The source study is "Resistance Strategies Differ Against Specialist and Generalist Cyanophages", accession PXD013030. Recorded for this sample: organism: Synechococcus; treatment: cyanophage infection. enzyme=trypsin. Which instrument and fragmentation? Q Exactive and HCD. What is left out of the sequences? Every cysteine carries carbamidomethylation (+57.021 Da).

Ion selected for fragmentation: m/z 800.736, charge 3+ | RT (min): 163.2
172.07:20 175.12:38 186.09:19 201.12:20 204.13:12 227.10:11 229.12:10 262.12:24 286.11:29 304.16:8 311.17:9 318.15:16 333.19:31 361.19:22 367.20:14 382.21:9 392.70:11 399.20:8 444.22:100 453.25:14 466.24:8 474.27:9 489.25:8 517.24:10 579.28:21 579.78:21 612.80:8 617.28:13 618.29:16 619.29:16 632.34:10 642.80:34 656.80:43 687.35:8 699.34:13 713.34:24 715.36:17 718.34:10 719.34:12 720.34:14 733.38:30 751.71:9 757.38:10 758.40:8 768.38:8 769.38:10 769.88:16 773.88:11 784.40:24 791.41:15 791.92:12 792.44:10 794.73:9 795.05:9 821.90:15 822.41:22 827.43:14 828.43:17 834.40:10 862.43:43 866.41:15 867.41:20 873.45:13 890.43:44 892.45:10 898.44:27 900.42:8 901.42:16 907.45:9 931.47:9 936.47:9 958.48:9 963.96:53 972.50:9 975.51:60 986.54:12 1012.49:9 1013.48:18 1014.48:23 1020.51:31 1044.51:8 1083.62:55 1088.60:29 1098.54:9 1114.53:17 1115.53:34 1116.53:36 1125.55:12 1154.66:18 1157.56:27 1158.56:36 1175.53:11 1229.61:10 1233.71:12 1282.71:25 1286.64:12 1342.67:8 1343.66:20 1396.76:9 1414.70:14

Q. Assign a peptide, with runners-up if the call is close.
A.
- FGGVIFHEACGHLLETTQVER (99%)

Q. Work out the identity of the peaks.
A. 444.22: b8++ | 975.51: y8 | 963.96: y16++ | 890.43: y15++ | 862.43: y7 | 656.80: b12++ | 175.12: y1 | 333.19: a4 | 1020.51: y17++ | 733.38: y6 | 1088.60: y9 | 713.34: b13++ | 262.12: b3 | 822.41: y14++ 13C | 361.19: b4 | 769.88: b14++ | 821.90: y14++ | 367.20: y6++ | 1175.53: b11 | 834.40: b15++ | 632.34: y5 | 757.38: y13++ | 795.05: prec-NH3+++ | 1098.54: y19++ | 794.73: prec-H2O+++ | 474.27: b5 | 751.71: y20+++ | 958.48: b9 | 758.40: b7 | 304.16: y2